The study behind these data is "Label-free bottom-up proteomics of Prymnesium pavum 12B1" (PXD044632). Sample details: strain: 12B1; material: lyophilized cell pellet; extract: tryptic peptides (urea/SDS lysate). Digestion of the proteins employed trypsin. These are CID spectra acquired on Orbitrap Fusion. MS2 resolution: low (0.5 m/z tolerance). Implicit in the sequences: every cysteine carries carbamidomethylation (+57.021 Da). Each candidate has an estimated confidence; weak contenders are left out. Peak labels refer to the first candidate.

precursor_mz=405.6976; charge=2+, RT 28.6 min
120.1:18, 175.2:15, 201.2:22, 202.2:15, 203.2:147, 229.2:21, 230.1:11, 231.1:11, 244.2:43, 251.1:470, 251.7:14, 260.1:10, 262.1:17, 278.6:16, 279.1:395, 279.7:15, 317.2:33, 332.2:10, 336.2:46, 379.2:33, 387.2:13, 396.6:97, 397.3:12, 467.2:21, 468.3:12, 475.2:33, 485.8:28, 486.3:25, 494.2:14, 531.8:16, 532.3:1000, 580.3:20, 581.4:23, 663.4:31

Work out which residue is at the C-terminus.
Arginine (R)

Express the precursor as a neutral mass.
It is 809.381 Da, since (m/z − 1.00728) × 2 gives that value.

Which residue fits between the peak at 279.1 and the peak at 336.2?
Gap: 57.1 | Match: glycine (G) | Residue mass: 57.0

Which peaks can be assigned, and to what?
317.2 y3 +AAR, 475.2 y5 +AS, 532.3 y6 +G, 663.4 y7 +M, 279.1 b2 +FM, 336.2 b3 +G, 494.2 b5 +AS, 251.1 a2, 379.2 a4, 396.6 precursor-H2O++

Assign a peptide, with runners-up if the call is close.
FMGASAAR (prob. 99%)

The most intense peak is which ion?
m/z 532.3 is assigned as y6, that is, the last 6 residues (GASAAR), charge 1+.

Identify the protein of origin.
Cytochrome b-c1 complex subunit Rieske, mitochondrial (AB1Y20_000785, A0AB34KBF1), residues 80 to 87.